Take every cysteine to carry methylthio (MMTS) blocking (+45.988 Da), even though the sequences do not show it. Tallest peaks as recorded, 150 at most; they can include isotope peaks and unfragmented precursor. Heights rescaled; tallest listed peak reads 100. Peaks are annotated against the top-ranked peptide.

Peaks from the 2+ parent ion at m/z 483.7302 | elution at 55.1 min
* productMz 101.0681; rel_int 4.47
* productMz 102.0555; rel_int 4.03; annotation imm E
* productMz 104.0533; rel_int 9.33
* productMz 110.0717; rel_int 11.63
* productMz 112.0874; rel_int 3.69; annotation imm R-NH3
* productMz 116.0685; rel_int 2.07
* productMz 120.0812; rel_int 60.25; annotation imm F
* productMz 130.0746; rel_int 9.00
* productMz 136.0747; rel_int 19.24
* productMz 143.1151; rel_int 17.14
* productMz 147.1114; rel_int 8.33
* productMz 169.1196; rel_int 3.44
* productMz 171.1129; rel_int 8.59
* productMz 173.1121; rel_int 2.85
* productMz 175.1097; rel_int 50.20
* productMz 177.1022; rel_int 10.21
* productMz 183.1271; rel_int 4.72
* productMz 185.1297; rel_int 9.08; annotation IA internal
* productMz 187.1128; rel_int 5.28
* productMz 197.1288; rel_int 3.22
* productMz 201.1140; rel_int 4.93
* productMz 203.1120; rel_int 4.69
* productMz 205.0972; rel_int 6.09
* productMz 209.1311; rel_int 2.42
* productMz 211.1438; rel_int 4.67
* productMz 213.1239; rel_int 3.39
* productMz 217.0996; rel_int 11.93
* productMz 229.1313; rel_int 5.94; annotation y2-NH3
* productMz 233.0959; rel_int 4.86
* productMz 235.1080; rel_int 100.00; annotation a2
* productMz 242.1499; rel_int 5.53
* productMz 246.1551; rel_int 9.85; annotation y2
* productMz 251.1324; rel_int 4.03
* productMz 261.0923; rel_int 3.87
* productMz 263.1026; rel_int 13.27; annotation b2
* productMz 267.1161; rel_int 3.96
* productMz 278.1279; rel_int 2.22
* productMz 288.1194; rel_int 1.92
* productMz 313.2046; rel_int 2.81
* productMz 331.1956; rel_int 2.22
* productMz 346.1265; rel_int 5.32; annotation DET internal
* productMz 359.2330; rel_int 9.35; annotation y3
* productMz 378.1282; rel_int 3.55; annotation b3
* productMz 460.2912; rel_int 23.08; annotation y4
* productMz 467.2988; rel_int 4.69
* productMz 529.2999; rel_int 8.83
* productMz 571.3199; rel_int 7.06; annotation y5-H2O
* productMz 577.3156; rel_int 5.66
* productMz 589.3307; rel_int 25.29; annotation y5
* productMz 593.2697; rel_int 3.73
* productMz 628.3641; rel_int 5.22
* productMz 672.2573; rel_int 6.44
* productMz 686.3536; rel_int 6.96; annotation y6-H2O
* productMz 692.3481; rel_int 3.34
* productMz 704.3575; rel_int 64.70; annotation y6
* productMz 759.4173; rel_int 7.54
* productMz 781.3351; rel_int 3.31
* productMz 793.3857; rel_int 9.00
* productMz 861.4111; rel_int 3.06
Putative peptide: DFDETIAR, 0.99
Mods: none
Theoretical neutral mass: 965.4454 Da
Error: +0.4 ppm
Share of listed intensity explained: 54%
Neutral mass: 965.446 Da
Residues the ladder does not order: D1-F2, A7-R8

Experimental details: The sample material stems from Gallus gallus. Recorded for this sample: strain: specific-pathogen-free White Leghorn; material: spleen; time: 4 days post-infection. The digest was prepared with trypsin. MS instrument: Q Exactive.